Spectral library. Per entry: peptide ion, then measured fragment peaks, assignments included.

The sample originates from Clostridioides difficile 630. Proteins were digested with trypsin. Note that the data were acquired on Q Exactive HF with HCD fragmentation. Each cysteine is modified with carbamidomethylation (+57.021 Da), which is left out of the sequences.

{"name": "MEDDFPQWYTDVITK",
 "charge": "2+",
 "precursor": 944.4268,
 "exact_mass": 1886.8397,
 "mzs": [104.05,115.09,120.08,129.10,130.09,136.08,138.96,139.07,147.11,170.06,188.07,198.12,201.07,203.12,206.10,226.12,227.07,230.08,230.15,231.06,233.10,235.11,243.15,248.16,249.16,251.12,261.09,261.12,263.10,279.12,316.15,332.12,335.14,342.09,350.14,360.10,361.11,361.24,363.14,376.12,378.13,380.15,384.20,393.14,398.12,412.20,429.23,443.16,445.14,451.22,460.31,461.17,478.16,479.18,489.16,491.14,507.17,509.17,545.19,547.27,562.21,566.23,575.26,575.35,592.21,592.30,593.20,610.22,617.32,620.19,625.82,637.30,638.21,658.29,665.29,676.40,699.36,727.32,773.32,774.32,778.38,791.34,839.45,862.41,872.39,890.41,997.49,998.52,1003.49,1025.53,1098.57,1104.54,1136.57,1153.60,1215.60,1232.63,1250.64,1347.64,1397.71,1628.77],
 "intensities": [28,8,40,14,7,13,5,2,13,4,17,7,5,2,7,44,6,12,7,6,43,6,2,36,4,7,57,2,6,2,7,3,9,18,2,26,5,20,19,26,20,6,4,5,5,20,5,6,2,6,18,6,7,8,7,53,9,5,2,5,7,6,9,10,8,4,14,23,6,2,15,4,11,2,8,24,2,2,6,4,2,28,35,6,6,18,2,2,11,39,4,2,9,9,5,5,100,2,6,3],
 "ann": ["imm. M","","imm. F","y1-H2O+","y1-NH3+","imm. Y","","","y1+","","","PQ-CO internal","","","","PQ internal","","","y2-H2O+","DD internal","a2+","DF-CO internal","","y2+","","","b2+","","DF internal","","TDV internal","","","EDD-H2O internal","","EDD internal","","y3+","","b3+","DDF internal","YTD internal","","","","PQW internal","TDVI internal","","","","y4+","","","","","b4+","EDDF internal","","","","","WYTD internal","PQWY internal","","","","","a5+","y10-NH3++","","y10++","","b5+","","","","y11++","","","","","PQWYTD internal","y7+","","","","","","","y8+","","","y9-NH3+","","","y10-H2O+","y10+","","y11+",""]}
Confidence in the match: almost certain

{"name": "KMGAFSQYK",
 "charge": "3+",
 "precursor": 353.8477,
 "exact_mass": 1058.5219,
 "mzs": [101.07,103.05,103.08,104.05,105.07,120.08,129.10,130.09,136.08,141.10,147.11,155.12,167.12,175.12,181.06,184.14,189.07,210.66,216.10,231.11,246.12,247.11,260.11,292.17,300.14,302.65,310.18,312.20,317.17,343.18,371.17,388.20,420.22,421.21,438.24,459.27,472.22,474.27,507.27,517.26,525.27,535.27,561.30,592.35,672.33,782.38],
 "intensities": [3,6,4,2,4,100,20,10,11,1,14,4,3,2,3,2,2,3,13,2,3,3,4,2,2,1,17,10,4,1,3,16,4,9,1,2,2,2,2,1,18,4,4,2,2,2],
 "ann": ["imm. Q","","","imm. M","","imm. F","y1-H2O+","y1-NH3+","imm. Y","","y1+","","","","","","MG internal","","SQ internal","","","","MGA internal","y2-H2O+","b3-NH3+","b6-H2O++","y2+","","b3+","","b4-NH3+","b4+","y3-H2O+","y3-NH3+","y3+","","","","","b5-H2O+","y4+","b5+","","","y5+","y7-H2O+"]}
Confidence in the match: almost certain